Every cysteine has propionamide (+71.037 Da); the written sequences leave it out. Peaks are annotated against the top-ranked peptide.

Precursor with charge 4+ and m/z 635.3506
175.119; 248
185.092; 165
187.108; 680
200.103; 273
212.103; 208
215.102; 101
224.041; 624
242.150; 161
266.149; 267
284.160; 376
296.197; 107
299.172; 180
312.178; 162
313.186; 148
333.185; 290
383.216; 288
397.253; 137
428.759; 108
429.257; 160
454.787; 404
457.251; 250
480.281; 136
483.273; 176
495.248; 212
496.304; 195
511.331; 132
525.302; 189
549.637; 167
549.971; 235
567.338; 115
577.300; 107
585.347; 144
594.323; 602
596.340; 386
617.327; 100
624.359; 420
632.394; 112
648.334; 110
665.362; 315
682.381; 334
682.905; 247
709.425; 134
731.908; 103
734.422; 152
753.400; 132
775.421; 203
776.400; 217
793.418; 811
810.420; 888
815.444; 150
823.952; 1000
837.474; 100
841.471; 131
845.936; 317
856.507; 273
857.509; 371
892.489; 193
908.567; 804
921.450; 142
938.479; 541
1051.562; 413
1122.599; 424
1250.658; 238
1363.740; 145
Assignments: 823.952 [y16^2] | 810.420 [y8] | 793.418 [b8] | 187.108 [SV internal] | 594.323 [b6] | 938.479 [y9] | 1122.599 [y11] | 624.359 [y6] | 1051.562 [y10] | 596.340 [PSVLQA internal] | 284.160 [SPV internal] | 682.381 [y13^2] | 665.362 [b7] | 383.216 [y3] | 200.103 [AQ internal] | 266.149 [SPV-H2O internal] | 175.119 [y1] | 1250.658 [y12] | 549.971 [y16^3 iso1] | 776.400 [b8-NH3] | 212.103 [b2] | 775.421 [y15^2] | 496.304 [y4] | 892.489 [b9] | 525.302 [PSVLQ internal] | 299.172 [VAQ internal] | 549.637 [y16^3] | 185.092 [PS internal] | 312.178 [y2] | 242.150 [LQ internal] | 815.444 [y16-NH3^2] | 313.186 [LQA internal] | 1363.740 [y13] | 921.450 [y9-NH3] | 480.281 [PSPVV internal] | 753.400 [y7] | 567.338 [y5] | 648.334 [b7-NH3] | 577.300 [b6-NH3] | 296.197 [PVV internal] | 731.908 [y14^2] | 617.327 [y12-NH3^2]
Peptide call: NPSPVVAQVPSVLQALQGEGALAHR - 99%
Modified residues: none
Calculated mass: 2537.3714 Da
Share of listed intensity explained: 70%
Protein match: Pyrroline-5-carboxylate reductase 3 (PYCR3, Q58D08)
Order not fixed by the main ion series: N1-P2, S3-V6

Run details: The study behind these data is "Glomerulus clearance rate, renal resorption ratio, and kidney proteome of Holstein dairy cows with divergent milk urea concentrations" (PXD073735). Source species: Bos taurus. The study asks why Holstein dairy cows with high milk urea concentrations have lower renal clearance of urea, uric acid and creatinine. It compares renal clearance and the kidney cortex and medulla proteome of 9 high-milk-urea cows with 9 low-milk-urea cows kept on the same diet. Sample conditions: strain: German Holstein; material: kidney cortex and medulla; medium: total mixed ration, 15% crude protein. Protein digestion was performed with trypsin. The instrument was Q Exactive HF.